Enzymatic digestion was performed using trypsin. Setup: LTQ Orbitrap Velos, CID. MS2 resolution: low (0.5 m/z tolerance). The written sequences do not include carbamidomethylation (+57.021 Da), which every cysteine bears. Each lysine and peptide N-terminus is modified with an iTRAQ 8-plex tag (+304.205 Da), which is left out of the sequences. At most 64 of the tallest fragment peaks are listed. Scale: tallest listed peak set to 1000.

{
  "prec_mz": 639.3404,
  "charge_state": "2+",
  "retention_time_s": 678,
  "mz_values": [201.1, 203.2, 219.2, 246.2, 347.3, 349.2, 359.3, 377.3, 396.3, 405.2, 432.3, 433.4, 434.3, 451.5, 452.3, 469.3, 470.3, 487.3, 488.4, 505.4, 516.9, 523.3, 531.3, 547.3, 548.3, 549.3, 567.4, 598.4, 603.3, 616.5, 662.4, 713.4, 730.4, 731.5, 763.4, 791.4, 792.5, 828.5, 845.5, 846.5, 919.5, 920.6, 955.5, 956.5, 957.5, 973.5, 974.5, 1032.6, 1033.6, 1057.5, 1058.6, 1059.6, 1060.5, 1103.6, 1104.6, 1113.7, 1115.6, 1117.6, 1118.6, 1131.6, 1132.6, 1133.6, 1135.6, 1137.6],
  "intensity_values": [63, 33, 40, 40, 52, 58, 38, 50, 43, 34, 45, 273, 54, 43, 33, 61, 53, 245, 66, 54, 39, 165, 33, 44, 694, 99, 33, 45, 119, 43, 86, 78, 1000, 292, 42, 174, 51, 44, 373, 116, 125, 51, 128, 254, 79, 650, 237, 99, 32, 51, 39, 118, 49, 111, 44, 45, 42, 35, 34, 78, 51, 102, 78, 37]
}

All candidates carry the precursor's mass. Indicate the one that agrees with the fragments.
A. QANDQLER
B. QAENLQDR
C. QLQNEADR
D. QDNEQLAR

Candidate D. Series b and y, matched ions: 4 for A, 4 for B, 3 for C and 13 for D.

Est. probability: 99%
Marked peaks: y6 730.4, b2 548.3, y7 845.5, y6 isotope 731.5, b1 433.4, y4 487.3, b4 791.4, b5 919.5, y7 isotope 846.5, b7 1103.6, b6 1032.6, b2 isotope 549.3, b3 662.4, y6-17 713.4, y4 isotope 488.4, y4-18 469.3, b1 isotope 434.3, b4 isotope 792.5, b5 isotope 920.6, y5-18 598.4, b7 isotope 1104.6, y7-17 828.5, y5 616.5, a4 763.4, y2 246.2, y3 359.3, b2-17 531.3, b6 isotope 1033.6